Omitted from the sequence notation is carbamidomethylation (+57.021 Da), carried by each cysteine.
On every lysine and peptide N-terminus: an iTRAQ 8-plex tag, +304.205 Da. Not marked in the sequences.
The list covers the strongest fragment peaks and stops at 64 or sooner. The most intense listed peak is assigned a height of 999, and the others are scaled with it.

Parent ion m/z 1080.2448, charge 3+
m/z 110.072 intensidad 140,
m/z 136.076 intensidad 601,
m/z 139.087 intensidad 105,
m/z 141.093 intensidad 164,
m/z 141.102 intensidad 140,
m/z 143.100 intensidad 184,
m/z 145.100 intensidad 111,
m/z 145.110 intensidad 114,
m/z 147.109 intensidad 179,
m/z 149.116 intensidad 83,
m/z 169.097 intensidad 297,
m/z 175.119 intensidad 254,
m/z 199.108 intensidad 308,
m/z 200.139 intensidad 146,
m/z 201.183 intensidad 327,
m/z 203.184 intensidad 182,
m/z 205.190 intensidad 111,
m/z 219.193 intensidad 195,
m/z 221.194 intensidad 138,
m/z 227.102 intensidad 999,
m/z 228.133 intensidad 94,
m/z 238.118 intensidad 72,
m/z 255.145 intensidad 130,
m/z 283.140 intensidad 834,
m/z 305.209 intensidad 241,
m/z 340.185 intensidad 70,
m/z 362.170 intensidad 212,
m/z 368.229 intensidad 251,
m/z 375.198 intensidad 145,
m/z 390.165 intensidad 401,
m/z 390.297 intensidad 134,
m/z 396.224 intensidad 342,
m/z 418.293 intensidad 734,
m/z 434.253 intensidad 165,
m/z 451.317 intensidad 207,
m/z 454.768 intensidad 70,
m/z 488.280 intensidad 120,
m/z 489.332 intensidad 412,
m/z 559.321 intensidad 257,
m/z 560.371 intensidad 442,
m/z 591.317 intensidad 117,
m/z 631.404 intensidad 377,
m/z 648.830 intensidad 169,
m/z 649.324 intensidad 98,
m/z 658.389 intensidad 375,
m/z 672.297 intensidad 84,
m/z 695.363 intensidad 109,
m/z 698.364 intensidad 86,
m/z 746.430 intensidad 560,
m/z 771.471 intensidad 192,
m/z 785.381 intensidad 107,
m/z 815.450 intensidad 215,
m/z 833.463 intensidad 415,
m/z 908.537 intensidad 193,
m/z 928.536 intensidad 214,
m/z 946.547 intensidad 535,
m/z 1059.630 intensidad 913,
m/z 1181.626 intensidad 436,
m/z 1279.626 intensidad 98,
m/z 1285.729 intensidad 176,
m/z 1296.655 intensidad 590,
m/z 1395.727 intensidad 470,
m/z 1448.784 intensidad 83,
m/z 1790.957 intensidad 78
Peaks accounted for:
y1+ +R	175.119
y3+ +AE	375.198
y4+ +L	488.280
y5+ +A	559.321
y6+ +V	658.389
y7+ +I	771.471
y8+ +H	908.537
y8++	454.768
y11+ +GSE	1181.626
y11++	591.317
y12+ +D	1296.655
y12++	648.830
y13+ +V	1395.727
y13++	698.364
b1+ +I	418.293
b2+ +A	489.332
b3+ +A	560.371
b4+ +A	631.404
y12-NH3+	1279.626
b6-NH3+	815.450
b7-NH3+	928.536
a1+	390.297
PA-CO internal	141.102
PA internal	169.097
PE-CO internal	199.108
PE internal	227.102
LPE internal	340.185
PEY internal	390.165
immonium H	110.072
immonium Y	136.076
First choice: IAAANSILPEYPADIVDGSEHIVALAER [99%]
Calculated monoisotopic mass: 3237.7188 Da
Matched intensity: 54%
Bonds covered: 14 of 27
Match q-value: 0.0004
Protein: DNA-binding ferritin-like protein (MAE_62840, B0JLA7)
Taxon: Microcystis aeruginosa
Neutral mass: 3237.713 Da

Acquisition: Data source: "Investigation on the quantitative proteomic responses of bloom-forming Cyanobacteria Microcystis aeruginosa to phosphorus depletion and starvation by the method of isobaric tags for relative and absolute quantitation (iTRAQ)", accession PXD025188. Sample species: Microcystis aeruginosa. Experimental condition: strain: FACHB-905; material: cells; medium: BG-11 with varied phosphorus; time: 7 days; mixed conditions: phosphorus 5.4 mg/L (2 replicates), 0.054 mg/L (3 replicates), 0 mg/L (3 replicates); fraction: SCX fraction 5. Protease: trypsin. These are HCD spectra acquired on Q Exactive HF.